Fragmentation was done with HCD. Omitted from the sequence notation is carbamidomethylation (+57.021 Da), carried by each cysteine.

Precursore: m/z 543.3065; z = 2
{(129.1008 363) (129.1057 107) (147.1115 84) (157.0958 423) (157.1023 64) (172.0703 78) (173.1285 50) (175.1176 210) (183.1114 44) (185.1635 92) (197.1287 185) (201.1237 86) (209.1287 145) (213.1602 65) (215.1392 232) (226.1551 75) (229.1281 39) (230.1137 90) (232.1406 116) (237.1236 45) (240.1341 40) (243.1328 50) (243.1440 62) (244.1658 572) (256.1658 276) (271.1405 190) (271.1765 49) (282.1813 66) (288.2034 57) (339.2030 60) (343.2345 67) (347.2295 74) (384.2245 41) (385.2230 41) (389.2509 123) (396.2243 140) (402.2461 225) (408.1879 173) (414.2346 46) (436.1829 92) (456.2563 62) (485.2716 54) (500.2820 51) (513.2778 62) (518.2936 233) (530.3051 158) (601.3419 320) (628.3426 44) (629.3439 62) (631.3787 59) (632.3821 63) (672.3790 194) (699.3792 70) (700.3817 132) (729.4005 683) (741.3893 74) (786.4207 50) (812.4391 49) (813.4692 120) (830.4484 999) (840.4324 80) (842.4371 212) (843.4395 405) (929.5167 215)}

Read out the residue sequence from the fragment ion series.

The neutral mass calculated from the precursor m/z 543.3065 and charge 2+ is 1084.598 Da.

y fragments, read from the C-terminus, starting with one water and one proton (19.018):
y1 175.1176: +156.0998 = R
y2 232.1406: +57.0230 = G
y4 402.2461: +170.1055 = tentatively A + V, or G + L/I, order unknown
y5 530.3051: +128.0590 = Q
y6 601.3419: +71.0368 = A
y7 672.3790: +71.0371 = A
y8 729.4005: +57.0215 = G
y9 830.4484: +101.0479 = T
y10 929.5167: +99.0683 = V
Gap between the last y ion and the whole peptide (MH+): 156.09 = tentatively R, or G + V, order unknown

b ladder (N-terminus first), start = proton (1.007):
b(n) 157.0958: +156.0885 = tentatively R, or G + V, order unknown
b(n) 256.1658: +99.0700 = V
b(n) 414.2346: +158.0688 = tentatively A + S, or G + T, order unknown
b(n) 485.2716: +71.0370 = A
b(n) 741.3893: +256.1177 = a mass that would fit Q + Q
Step from the last b ion to MH+ less water: 326.21 = a gap, left open

b 741.3893 plus y 402.2461 differs from the neutral mass plus two protons by 57.02 = G
b 741.3893 plus y 232.1406 differs from the neutral mass plus two protons by 113.08 = L/I

That gives [156.0885]VTGAAQGLGR; these steps do not settle the rest. L stands for leucine or isoleucine, which have the same mass.

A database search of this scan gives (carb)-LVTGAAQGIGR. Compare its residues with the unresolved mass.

156.0885: (carb)-L, 156.090 by calculation
The peptide's calculated mass is 1084.599 Da.

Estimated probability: 99%
Assignments: [(175.12, "y1"), (232.14, "y2"), (402.25, "y4"), (530.31, "y5"), (601.34, "y6"), (672.38, "y7"), (729.40, "y8"), (830.45, "y9"), (929.52, "y10"), (157.10, "b1"), (256.17, "b2"), (414.23, "b4"), (485.27, "b5"), (741.39, "b8"), (385.22, "y4-NH3"), (513.28, "y5-NH3"), (812.44, "y9-H2O"), (456.26, "y10-H2O 2+"), (339.20, "b3-H2O"), (396.22, "b4-H2O"), (129.10, "a1"), (173.13, "VT-CO internal"), (183.11, "VT-H2O internal"), (201.12, "VT internal"), (230.11, "TGA internal"), (271.14, "AAQ internal")]